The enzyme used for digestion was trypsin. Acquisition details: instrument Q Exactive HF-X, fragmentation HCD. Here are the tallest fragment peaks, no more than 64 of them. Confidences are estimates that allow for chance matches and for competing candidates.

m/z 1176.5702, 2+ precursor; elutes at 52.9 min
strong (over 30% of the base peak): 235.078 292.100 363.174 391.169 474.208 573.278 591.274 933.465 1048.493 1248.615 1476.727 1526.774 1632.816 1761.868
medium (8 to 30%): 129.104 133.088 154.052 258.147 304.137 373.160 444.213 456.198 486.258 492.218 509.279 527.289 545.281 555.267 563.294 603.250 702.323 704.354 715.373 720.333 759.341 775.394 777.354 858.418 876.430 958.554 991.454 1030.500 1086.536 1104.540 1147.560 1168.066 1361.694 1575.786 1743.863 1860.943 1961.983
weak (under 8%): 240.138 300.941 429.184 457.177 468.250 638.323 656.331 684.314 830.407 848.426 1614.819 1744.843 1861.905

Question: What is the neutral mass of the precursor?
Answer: Neutral mass: 2351.126 Da; formula: (m/z − 1.00728) × 2.

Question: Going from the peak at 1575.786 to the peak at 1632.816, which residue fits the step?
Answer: The residue matching the gap of 57.030 is glycine (G), residue mass 57.021.

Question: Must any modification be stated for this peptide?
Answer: Yes, it carries oxidation on M2.

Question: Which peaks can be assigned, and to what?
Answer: y5 591.27, y6 704.35, y7 775.39, y9 933.47, y10 1048.49, y11 1147.56, y12 1248.62, y13 1361.69, y14 1476.73, y15 1575.79, y16 1632.82, y18 1860.94, y19 1961.98, b2 235.08, b3 292.10, b4 391.17, b5 492.22, b7 720.33, b8 777.35, b9 876.43, b10 991.45, b11 1104.54, b18 1761.87, y16-H2O 1614.82, y17-NH3 1744.84, b4-H2O 373.16, b5-H2O 474.21, b6-CH4SO 527.29, b6-H2O 573.28, b7-CH4SO 656.33, b7-H2O 702.32, b8-H2O 759.34, b9-H2O 858.42, b11-H2O 1086.54, b18-H2O 1743.86, a4 363.17, a9 848.43, precursor-NH3^2+ 1168.07, internal-KE-H2O 240.14, internal-KE 258.15, internal-M[+15.9949]GV 304.14, internal-KEDA 444.21

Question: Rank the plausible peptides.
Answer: SM[+15.9949]GVTVEGVDLTVDGTAIKEDAE - firm

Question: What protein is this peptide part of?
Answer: Large ribosomal subunit protein uL11 (rplK, A0AB35G1E5, Leuconostoc gelidum), residues 132 to 154; number of other genes with the same peptide: 1.